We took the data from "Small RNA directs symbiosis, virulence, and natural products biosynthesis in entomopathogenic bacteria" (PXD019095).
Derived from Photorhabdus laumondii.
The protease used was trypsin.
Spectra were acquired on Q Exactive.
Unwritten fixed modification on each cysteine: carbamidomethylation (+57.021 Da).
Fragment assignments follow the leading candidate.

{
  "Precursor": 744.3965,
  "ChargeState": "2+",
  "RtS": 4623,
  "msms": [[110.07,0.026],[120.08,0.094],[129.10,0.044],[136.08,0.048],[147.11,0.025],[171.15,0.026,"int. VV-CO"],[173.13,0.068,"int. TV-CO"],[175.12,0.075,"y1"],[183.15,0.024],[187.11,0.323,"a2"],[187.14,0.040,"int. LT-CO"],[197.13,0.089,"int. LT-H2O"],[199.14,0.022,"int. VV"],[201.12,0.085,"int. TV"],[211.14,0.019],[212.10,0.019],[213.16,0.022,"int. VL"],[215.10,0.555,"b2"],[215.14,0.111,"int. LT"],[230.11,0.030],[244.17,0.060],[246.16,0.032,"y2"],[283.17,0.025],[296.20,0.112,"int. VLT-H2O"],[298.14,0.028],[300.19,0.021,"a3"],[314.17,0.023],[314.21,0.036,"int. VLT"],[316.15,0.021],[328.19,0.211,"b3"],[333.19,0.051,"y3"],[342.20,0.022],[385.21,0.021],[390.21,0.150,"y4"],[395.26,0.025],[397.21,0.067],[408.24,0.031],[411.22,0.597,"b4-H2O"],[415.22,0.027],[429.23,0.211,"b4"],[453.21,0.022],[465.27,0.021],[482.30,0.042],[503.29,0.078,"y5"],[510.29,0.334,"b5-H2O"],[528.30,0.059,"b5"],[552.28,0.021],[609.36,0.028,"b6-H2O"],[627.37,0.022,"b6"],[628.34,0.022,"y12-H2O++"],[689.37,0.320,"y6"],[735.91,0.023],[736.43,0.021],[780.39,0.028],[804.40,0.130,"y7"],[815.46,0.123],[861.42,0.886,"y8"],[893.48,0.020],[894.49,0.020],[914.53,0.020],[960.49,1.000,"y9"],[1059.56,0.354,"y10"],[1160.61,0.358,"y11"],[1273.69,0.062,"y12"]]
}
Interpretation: DVLTVVGDWLGSAR
Conf.: 99%
Other candidates: nothing close
Formula: C66H106N18O21
Calculated mass: 1486.7780 Da
Explained intensity: 86%
Protein: TonB-dependent siderophore receptor (GPY51_10465, A0A6L9JKD7)
Precursor neutral mass: 1486.778 Da
Order taken from the database: D1-V2